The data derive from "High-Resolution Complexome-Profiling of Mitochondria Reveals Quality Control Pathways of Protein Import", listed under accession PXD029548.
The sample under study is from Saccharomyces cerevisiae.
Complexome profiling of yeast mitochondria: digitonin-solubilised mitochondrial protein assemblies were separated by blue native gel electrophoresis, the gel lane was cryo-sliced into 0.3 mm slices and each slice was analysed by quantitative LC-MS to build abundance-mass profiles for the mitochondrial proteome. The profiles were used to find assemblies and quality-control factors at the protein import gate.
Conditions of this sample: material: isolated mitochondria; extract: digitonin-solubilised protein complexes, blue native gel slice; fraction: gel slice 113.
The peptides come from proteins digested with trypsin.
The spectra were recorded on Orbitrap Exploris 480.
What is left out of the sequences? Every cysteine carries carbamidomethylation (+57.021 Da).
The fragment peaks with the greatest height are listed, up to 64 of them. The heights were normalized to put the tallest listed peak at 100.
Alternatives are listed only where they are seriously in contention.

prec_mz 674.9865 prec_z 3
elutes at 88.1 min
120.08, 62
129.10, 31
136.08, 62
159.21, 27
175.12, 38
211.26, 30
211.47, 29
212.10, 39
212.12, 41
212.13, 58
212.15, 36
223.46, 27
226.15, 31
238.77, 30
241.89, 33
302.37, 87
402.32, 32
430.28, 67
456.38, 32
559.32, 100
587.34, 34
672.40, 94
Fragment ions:
- 175.12: y1 +R
- 430.28: y4 +AAI
- 559.32: y5 +E
- 672.40: y6 +I
- 120.08: immonium F
- 136.08: immonium Y
Suggested sequence: TKEGYYMFNGCIEAAIR [fairly confident, 90%]
PTMs: only the fixed ones
Theoretical neutral mass: 2021.9339 Da
Precursor error: +1.9 ppm
Matched intensity: 41%
Bond coverage: 4 of 16
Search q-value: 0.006
Observed mass: 2021.938 Da